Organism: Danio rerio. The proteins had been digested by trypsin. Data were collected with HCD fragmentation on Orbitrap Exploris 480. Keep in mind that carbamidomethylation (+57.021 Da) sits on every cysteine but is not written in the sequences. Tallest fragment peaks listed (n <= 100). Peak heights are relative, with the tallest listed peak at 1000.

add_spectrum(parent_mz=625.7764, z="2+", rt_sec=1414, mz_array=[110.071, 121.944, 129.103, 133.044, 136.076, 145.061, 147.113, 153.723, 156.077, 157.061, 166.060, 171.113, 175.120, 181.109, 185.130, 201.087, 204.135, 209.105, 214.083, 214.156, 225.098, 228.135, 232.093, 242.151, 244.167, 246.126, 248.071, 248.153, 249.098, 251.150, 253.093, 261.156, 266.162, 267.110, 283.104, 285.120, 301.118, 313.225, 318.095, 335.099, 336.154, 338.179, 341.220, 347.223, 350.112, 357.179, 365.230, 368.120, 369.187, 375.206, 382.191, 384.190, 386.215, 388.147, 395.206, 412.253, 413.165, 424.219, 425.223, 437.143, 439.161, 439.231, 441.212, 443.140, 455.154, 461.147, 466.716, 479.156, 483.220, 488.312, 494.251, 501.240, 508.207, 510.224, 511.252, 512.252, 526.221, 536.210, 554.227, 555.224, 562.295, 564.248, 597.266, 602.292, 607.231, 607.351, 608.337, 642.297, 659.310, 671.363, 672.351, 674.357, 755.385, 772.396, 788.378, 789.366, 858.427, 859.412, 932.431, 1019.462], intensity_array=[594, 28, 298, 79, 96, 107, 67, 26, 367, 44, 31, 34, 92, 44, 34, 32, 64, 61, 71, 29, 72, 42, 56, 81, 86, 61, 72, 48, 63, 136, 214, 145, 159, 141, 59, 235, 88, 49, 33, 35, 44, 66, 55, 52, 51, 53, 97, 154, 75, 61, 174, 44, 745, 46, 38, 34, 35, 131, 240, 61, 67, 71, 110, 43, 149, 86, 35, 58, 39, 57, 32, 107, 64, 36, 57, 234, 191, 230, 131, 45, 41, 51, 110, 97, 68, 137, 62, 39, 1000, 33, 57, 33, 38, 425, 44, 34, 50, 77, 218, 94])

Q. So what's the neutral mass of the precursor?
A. 1249.538 Da, calculated as (m/z − 1.00728) × 2.

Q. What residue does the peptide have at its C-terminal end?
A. R (arginine).

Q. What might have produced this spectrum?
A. SGSSCIGTDPNR [0.99]

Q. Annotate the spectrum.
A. y1 at 175.12 | y3 at 386.22 | y4 at 501.24 | y5 at 602.29 | y6 at 659.31 | y7 at 772.40 | y8 at 932.43 | y8^2 at 466.72 | y9 at 1019.46 | y9^2 at 510.22 | b2 at 145.06 | b3 at 232.09 | b5 at 479.16 | y3-17 at 369.19 | b3-18 at 214.08 | b4-18 at 301.12 | b5-18 at 461.15 | Imm-C(cam) at 133.04

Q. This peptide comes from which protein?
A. Carboxypeptidase B (cpb1, F1QJN9), residues 240 to 251.

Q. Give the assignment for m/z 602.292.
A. m/z 602.292 = y5; the last 5 residues (TDPNR), charge 1+.

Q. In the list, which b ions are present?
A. b2, b3 and b5.

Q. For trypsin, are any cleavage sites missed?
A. No missed sites.